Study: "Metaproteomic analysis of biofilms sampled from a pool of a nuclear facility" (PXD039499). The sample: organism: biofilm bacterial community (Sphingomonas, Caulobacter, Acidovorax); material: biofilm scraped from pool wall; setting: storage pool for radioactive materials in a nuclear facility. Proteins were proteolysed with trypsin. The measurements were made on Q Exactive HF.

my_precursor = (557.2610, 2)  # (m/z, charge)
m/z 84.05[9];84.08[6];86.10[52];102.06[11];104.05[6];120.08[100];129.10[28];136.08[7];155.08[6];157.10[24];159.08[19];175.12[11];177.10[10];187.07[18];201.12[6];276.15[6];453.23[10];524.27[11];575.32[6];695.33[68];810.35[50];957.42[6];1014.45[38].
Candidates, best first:
  VGFDGNAMFR - firm, 99%
Chemical formula: C49H72N14O14S; Intensity explained: 69%; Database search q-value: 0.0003; Neutral mass: 1112.507 Da; Order taken from the database: G5-N6, M8-F9
Fragment ions: immonium M at 104.05; immonium F at 120.08; a2 at 129.10; b2 at 157.10; y1 at 175.12; y3 at 453.23; y4 at 524.27; y6 at 695.33; y7 at 810.35; y8 at 957.42; y9 at 1014.45